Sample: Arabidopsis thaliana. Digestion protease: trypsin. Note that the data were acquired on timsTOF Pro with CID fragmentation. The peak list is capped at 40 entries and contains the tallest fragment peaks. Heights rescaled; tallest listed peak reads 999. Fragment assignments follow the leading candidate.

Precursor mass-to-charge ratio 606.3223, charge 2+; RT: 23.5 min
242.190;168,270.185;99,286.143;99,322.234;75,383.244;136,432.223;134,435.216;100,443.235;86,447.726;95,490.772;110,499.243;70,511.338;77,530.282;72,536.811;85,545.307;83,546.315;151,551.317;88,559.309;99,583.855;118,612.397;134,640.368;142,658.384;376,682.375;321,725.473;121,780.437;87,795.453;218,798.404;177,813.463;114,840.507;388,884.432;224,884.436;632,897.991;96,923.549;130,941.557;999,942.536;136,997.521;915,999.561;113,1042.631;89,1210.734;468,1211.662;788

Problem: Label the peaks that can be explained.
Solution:
432.223  y3
530.282  b5
545.307  y4
682.375  y5
780.437  b7
884.432  y7
997.521  y8

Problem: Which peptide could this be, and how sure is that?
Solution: TILSDHIEQR (99%)

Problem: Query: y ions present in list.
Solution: y3, y4, y5, y7 and y8.